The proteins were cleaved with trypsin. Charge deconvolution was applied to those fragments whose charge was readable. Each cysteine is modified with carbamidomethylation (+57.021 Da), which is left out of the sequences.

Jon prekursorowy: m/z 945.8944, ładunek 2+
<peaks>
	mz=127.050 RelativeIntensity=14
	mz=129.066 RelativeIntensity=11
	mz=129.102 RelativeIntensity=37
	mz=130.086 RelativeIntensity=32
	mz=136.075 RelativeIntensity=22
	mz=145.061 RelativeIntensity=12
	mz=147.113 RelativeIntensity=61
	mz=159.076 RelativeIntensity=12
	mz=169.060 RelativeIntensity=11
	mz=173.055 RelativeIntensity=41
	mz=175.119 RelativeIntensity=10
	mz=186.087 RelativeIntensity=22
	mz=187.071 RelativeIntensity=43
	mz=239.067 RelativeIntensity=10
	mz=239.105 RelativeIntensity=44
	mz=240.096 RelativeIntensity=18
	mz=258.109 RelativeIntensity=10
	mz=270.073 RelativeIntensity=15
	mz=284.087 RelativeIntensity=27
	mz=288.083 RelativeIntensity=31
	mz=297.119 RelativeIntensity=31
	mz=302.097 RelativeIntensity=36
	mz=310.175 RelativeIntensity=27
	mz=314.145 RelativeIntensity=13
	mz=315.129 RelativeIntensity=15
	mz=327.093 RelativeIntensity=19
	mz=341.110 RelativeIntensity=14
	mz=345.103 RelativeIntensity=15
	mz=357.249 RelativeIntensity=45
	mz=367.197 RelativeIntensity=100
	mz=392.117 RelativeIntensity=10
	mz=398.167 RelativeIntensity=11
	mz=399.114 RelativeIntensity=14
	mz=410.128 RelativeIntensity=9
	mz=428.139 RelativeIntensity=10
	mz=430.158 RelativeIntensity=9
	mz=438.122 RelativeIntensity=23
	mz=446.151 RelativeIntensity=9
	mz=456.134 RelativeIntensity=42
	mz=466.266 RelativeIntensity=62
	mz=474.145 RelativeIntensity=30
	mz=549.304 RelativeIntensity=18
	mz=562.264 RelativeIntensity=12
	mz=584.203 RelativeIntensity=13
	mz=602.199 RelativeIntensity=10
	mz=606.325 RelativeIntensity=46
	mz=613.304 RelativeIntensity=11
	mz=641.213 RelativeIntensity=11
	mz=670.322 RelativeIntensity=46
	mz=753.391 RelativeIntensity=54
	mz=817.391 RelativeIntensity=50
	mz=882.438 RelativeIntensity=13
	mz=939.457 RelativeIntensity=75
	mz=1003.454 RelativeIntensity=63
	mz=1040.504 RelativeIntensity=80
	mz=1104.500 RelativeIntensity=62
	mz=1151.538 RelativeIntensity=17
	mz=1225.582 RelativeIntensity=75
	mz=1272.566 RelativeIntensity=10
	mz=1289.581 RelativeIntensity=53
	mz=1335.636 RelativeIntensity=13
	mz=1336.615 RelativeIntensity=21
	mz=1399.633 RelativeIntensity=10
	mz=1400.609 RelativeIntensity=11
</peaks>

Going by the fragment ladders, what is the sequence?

Taking the precursor at m/z 945.8944 with its charge of 2+, we get a neutral mass of 1889.774 Da.

Series: y; read from: C-terminus; start: water plus a proton (19.018):
y1 147.113: +128.095 = K
y2 310.175: +163.062 = Y
y3 367.197: +57.022 = G
y4 466.266: +99.069 = V
y5 613.304: +147.038 = M(+15.99)
y6 670.322: +57.018 = G
y7 817.391: +147.069 = F
y? 1003.454: +186.063 = a gap, perhaps W, or A + D, or E + G
y? 1104.500: +101.046 = T
y? 1289.581: +185.081 = a gap, perhaps A + N, or G + Q
Going from the last y ion to the whole peptide (MH+): 601.20 = an open gap

b series, reading in from the N-terminus, initial value a proton (1.007):
b2 173.055: +172.048 = a gap, perhaps D + G
b3 288.083: +115.028 = D
b4 345.103: +57.020 = G
b5 474.145: +129.042 = E
b6 602.199: +128.054 = Q

Together the steps give <172.048>DGEQ<185.081>T<186.063>FGM[Oxidation]VGYK, with each open stretch written as its mass.

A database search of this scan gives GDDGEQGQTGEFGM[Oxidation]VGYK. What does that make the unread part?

- GD: calculated 172.048, observed 172.048
- GQ: calculated 185.080, observed 185.081
- GE: calculated 186.064, observed 186.063
Whole peptide: calculated 1889.774 Da, measured 1889.774.

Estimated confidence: 0.99
Assigned peaks: 129.102 [y1-H2O]; 130.086 [y1-NH3]; 136.075 [imm Y]; 145.061 [a2]; 147.113 [y1]; 159.076 [int TG]; 169.060 [int GE-H2O]; 173.055 [b2]; 186.087 [int QG]; 187.071 [int GE]; 240.096 [int EQ-H2O]; 258.109 [int EQ]; 270.073 [b3-H2O]; 284.087 [int DGE-H2O]; 288.083 [b3]; 297.119 [int GEQ-H2O]; 302.097 [int DGE]; 310.175 [y2]; 314.145 [int QGQ]; 315.129 [int GEQ]; 327.093 [b4-H2O]; 345.103 [b4]; 367.197 [y3]; 430.158 [int DGEQ]; 446.151 [a5]; 456.134 [b5-H2O]; 466.266 [y4]; 474.145 [b5]; 549.304 [y5-CH4SO]; 602.199 [b6]; 606.325 [y6-CH4SO]; 613.304 [y5]; 641.213 [b7-H2O]; 670.322 [y6]; 753.391 [y7-CH4SO]; 817.391 [y7]; 882.438 [y8-CH4SO]; 939.457 [y9-CH4SO]; 1003.454 [y9]; 1040.504 [y10-CH4SO]; 1104.500 [y10]; 1225.582 [y12-CH4SO]; 1272.566 [y12-NH3]; 1289.581 [y12]; 1399.633 [y13-H2O]; 1400.609 [y13-NH3]